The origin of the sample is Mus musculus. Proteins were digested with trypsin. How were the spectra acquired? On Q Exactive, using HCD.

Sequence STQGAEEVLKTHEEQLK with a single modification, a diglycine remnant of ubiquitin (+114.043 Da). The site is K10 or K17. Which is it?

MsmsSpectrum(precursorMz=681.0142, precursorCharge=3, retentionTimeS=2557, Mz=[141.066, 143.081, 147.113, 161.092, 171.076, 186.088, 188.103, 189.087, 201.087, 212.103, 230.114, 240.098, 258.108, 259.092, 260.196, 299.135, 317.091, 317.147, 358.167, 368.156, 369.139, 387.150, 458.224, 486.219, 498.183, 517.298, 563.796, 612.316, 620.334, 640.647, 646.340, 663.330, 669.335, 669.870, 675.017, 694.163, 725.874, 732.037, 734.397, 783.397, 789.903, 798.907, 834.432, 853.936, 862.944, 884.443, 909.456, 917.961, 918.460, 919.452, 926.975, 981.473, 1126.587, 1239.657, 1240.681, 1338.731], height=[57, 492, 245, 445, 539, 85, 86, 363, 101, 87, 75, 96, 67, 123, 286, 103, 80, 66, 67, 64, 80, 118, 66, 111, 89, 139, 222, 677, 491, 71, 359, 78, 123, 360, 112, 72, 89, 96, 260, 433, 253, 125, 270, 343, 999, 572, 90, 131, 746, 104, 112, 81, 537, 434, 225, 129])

Take y5 at 646.340, y6 at 783.397 and y7 at 884.443: this evidence fits K10 and not K17. The answer is K10, corresponding to STQGAEEVLK(+114.04)THEEQLK.

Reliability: high
Fragment matches:
y1 +K: 147.11
y2 +L: 260.20
y4 +EQ: 517.30
y5 +E: 646.34
y6 +H: 783.40
y7 +T: 884.44
y8 +K(+114.04): 1126.59
y8^2+: 563.80
y9 +L: 1239.66
y9^2+: 620.33
y10 +V: 1338.73
y10^2+: 669.87
y11^2+ +E: 734.40
y12^2+ +E: 798.91
y13^2+ +A: 834.43
y14^2+ +G: 862.94
y15^2+ +Q: 926.98
b2 +ST: 189.09
b3 +Q: 317.15
y11-17^2+: 725.87
y12-18^2+: 789.90
y14-18^2+: 853.94
y15-18^2+: 917.96
y15-17^2+: 918.46
b2-18: 171.08
b3-18: 299.14
a2: 161.09
precursor-18^3+: 675.02
internal-QG: 186.09
internal-AE: 201.09
internal-TQ-18: 212.10
internal-TQ: 230.11
internal-EQ-18: 240.10
internal-EQ: 258.11
internal-EE: 259.09
internal-THE: 368.16
internal-EEQ-18: 369.14
internal-EEQ: 387.15